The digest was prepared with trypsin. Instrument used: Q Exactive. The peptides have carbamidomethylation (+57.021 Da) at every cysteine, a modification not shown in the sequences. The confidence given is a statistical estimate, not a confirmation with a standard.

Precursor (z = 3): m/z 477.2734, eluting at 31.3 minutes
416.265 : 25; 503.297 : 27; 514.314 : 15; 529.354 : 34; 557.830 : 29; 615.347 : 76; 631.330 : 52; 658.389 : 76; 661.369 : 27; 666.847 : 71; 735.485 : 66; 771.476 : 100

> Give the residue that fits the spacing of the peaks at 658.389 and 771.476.
Observed difference: 113.087. Matching residue: leucine or isoleucine (L/I). Residue mass: 113.084.

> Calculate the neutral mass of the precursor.
First m/z − 1.00728, then × 3: 1428.798 Da.

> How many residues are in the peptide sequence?
The peptide has 14 residues.

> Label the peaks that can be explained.
ion	m/z
y4+	416.265
y5+ +I	529.354
y6+ +E	658.389
y7+ +I	771.476
y10++ +AGK	514.314
y11++ +S	557.830
y12++ +D	615.347

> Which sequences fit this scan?
SLDSAGKIEILAGR
Reliability: confident
Other contenders: none in contention

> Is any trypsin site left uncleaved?
It contains 1, located after K7.

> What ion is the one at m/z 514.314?
m/z: 514.314 | Ion: y10++ | Description: the last 10 residues (AGKIEILAGR), charge 2+

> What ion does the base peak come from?
m/z 771.476 represents y7+, namely the last 7 residues (IEILAGR), charge 1+.

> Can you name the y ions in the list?
y4, y5, y6, y7, y10, y11 and y12.